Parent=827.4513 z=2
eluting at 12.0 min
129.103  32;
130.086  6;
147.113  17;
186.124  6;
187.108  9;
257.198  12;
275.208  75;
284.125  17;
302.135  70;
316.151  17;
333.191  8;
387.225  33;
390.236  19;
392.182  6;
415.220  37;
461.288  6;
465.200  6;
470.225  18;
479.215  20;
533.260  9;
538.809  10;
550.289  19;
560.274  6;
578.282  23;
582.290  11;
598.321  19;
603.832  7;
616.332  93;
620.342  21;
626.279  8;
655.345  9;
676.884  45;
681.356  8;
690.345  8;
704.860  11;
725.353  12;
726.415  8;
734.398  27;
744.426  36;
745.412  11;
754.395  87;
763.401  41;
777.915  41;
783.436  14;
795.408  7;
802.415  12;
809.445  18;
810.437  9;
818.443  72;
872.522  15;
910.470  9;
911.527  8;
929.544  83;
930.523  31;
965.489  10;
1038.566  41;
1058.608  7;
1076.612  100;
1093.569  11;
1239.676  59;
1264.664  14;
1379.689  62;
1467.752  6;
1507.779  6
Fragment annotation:
147.113: y1
275.208: y2
390.236: y3
616.332: y5
744.426: y6
872.522: y7
929.544: y8
1076.612: y9
538.809: y9(2+)
1239.676: y10
620.342: y10(2+)
676.884: y11(2+)
734.398: y12(2+)
777.915: y13(2+)
187.108: b2
302.135: b3
415.220: b4
578.282: b5
725.353: b6
910.470: b8
1038.566: b9
1264.664: b11
1379.689: b12
690.345: b12(2+)
1507.779: b13
754.395: b13(2+)
129.103: y1-18
130.086: y1-17
257.198: y2-18
598.321: y5-18
726.415: y6-18
911.527: y8-18
1058.608: y9-18
284.125: b3-18
560.274: b5-18
387.225: a4
550.289: a5
818.443: precursor-18(2+)
186.124: int(GK)
316.151: int(SDL)
333.191: int(FGK)
392.182: int(DLY)
461.288: int(FGKK)
470.225: int(KPED)
479.215: int(SDLY)
Sequences that fit: {"VSDLYFGKKPEDKK": "99%"}
Modified residues: none
Elemental formula: C76H120N18O23
Theoretical neutral mass: 1652.8774 Da
Mass error: +6.5 ppm
Matched intensity: 85%
Bond coverage: 12 of 13
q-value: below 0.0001
Source protein: Flagella accessory protein D (flaD, Q6LWN9)
Species: Methanococcus maripaludis
Measured neutral mass: 1652.888 Da
Residues whose order the peaks leave open: P10-E11

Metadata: Species listed for the study: Nitratidesulfovibrio vulgaris str. Hildenborough and Methanococcus maripaludis S2. Sample conditions: treatment: monoculture; material: whole cells; medium: CCMA medium, anaerobic, 37 °C; time: stationary phase. Protease used: trypsin. Spectra were acquired by HCD fragmentation; the instrument was Orbitrap Exploris 480.